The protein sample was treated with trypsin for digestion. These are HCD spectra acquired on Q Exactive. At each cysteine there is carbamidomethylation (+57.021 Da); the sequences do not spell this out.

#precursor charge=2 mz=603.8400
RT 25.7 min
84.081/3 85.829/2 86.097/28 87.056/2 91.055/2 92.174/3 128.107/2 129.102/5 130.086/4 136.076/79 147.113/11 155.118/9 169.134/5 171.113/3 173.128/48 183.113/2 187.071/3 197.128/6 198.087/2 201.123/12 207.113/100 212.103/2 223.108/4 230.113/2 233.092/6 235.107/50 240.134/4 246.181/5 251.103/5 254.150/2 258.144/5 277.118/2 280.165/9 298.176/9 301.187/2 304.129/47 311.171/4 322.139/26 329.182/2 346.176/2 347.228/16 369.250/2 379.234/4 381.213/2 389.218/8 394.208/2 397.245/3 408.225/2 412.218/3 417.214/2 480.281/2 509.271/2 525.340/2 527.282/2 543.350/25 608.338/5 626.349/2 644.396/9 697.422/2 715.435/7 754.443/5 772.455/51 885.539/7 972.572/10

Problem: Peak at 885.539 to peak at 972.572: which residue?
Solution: Gap 87.033: serine (S), residue mass 87.032.

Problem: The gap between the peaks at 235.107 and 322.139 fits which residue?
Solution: With a residue mass of 87.032, serine (S) matches the gap of 87.032.

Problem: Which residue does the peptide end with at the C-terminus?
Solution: K = lysine.

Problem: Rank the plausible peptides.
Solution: AYSIGATPVTVK
Probability: 99%

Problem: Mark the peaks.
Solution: imm K-NH3 (84.081), imm L/I (86.097), y1-H2O (129.102), y1-NH3 (130.086), imm Y (136.076), y1 (147.113), internal-PV-CO (169.134), internal-IG (171.113), internal-SI-CO (173.128), internal-SI-H2O (183.113), internal-PV (197.128), internal-SI (201.123), a2 (207.113), internal-GAT-H2O (212.103), internal-YS-CO (223.108), internal-GAT (230.113), internal-YS-H2O (233.092), b2 (235.107), internal-SIG-H2O (240.134), y2 (246.181), internal-YS (251.103), internal-SIG (258.144), internal-TPV-H2O (280.165), internal-TPV (298.176), b3-H2O (304.129), b3 (322.139), internal-SIGA (329.182), y3 (347.228), internal-PVTV (397.245), b4-H2O (417.214), y5-H2O (525.340), y5 (543.350), y6 (644.396), y7-H2O (697.422), y7 (715.435), y8-H2O (754.443), y8 (772.455), y9 (885.539), y10 (972.572)

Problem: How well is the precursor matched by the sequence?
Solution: Theoretical m/z 603.8401; mass error -0.1 ppm.